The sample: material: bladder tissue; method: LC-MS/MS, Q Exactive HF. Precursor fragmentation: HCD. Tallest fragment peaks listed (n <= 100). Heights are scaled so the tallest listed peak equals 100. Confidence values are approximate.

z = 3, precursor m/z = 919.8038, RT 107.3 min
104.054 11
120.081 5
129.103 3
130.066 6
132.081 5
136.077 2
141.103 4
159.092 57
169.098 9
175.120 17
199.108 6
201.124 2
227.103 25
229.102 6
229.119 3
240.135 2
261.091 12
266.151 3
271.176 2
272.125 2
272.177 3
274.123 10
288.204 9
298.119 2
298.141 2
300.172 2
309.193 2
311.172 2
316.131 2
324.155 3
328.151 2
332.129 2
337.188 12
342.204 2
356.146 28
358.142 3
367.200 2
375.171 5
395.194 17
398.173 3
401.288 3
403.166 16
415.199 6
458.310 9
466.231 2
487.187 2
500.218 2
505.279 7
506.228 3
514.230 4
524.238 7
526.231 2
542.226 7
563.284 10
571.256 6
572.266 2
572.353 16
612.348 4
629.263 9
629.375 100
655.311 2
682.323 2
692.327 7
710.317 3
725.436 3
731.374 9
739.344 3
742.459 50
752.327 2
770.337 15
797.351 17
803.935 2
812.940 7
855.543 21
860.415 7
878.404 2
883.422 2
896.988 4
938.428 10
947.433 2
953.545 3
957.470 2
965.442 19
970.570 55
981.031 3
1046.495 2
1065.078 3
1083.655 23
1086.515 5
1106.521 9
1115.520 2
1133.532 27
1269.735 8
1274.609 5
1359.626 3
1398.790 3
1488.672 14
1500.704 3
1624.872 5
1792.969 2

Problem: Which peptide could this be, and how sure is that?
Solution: AAMEPEPAPAPAPEEWLDILGNGLLR 0.99

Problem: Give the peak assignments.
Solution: 629.375 y6 | 159.092 immonium W | 970.570 y9 | 742.459 y7 | 356.146 int EPE | 1133.532 b12 | 227.103 int EP | 1083.655 y10 | 855.543 y8 | 965.442 b10 | 797.351 b8 | 175.120 y1 | 395.194 int PEPA | 403.166 b4 | 572.353 y5 | 770.337 int PEEWLD | 1488.672 b15 | 261.091 int ME | 337.188 int PAPA | 104.054 immonium M | 274.123 b3 | 563.284 int PEPAPA | 629.263 b6 | 288.204 y2 | 169.098 int PA | 458.310 y4 | 1269.735 y11 | 542.226 int PEEW | 812.940 y14++ | 505.279 int PAPAPA | 524.238 int PAPEE | 199.108 int EP-CO | 415.199 int WLD | 1624.872 y14 | 375.171 a4 | 896.988 y16++ | 141.103 int PA-CO | 612.348 y6-NH3 | 981.031 y18++ | 266.151 int PAP | 324.155 int PEP | 1398.790 y12 | 272.177 int WL-CO | 229.119 int LD | 725.436 y7-NH3 | 401.288 y3 | 953.545 y9-NH3 | 710.317 int PAPEEW | 1065.078 y20++ | 358.142 int MEP | 1359.626 b14 | 332.129 int AME | 240.135 int APA | 342.204 int LDI | 201.124 int LD-CO | 271.176 y2-NH3 | 500.218 b5 | 1115.520 b12-H2O | 487.187 int MEPE | 655.311 int PEEWL | 1792.969 y16 | 316.131 int EW | 803.935 y14-H2O++ | 947.433 b10-H2O | 298.119 int EW-H2O | 300.172 int WL | 298.141 int EPA

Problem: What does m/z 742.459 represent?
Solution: The peak at m/z 742.459 comes from y7, that is, the last 7 residues (LGNGLLR), charge 1+.

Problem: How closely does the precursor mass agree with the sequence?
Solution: Taking 919.8021 as the calculated m/z, the error equals +1.9 ppm.